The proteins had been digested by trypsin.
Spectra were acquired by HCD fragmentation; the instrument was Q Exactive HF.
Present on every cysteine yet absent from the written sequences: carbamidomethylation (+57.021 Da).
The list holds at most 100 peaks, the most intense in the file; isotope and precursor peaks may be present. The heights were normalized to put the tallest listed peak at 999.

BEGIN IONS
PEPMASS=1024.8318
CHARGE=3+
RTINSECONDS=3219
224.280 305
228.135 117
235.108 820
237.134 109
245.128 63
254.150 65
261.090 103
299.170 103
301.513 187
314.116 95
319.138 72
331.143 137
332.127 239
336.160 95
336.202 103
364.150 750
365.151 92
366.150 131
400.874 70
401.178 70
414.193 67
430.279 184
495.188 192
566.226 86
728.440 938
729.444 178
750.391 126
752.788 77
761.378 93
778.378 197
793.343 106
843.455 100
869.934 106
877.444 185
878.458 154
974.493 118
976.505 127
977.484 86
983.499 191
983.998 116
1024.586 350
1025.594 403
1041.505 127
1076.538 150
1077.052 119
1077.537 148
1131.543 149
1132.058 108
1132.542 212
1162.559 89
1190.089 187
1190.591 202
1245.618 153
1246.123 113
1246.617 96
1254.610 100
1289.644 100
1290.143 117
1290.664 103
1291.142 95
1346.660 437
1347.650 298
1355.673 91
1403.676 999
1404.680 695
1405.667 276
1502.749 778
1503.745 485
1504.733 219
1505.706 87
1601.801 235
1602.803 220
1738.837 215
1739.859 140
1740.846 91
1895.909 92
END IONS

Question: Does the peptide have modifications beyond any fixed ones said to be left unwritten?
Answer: No, none to report.

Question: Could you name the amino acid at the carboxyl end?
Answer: R, arginine.

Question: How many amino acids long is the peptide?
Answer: The peptide is 30 residues long.

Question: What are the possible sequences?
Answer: YAEMAQVQADAGVHVVGPSGMMDGQIGVVR (prob. 99%)

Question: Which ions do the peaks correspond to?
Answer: 228.135 = internal QV; 235.108 = b2; 237.134 = internal VH; 254.150 = internal VGP; 261.090 = internal EM; 299.170 = internal AQV; 314.116 = internal AEM-H2O; 331.143 = internal MAQ; 332.127 = internal AEM; 336.160 = a3; 336.202 = internal VHV; 364.150 = b3; 365.151 = b3 iso1; 430.279 = y4; 495.188 = b4; 566.226 = b5; 728.440 = y7; 729.444 = y7 iso1; 793.343 = b7; 843.455 = y8; 869.934 = y17++; 974.493 = y9; 983.499 = y20++; 983.998 = y20++ iso1; 1076.538 = y22++; 1131.543 = y23-H2O++; 1162.559 = y11; 1190.089 = y24++; 1190.591 = y24++ iso1; 1245.618 = y25-NH3++; 1246.123 = y25-NH3++ iso1; 1246.617 = y25-NH3++ iso2; 1289.644 = y26++; 1290.143 = y26++ iso1; 1346.660 = y13; 1403.676 = y14; 1404.680 = y14 iso1; 1502.749 = y15; 1503.745 = y15 iso1; 1601.801 = y16; 1602.803 = y16 iso1; 1738.837 = y17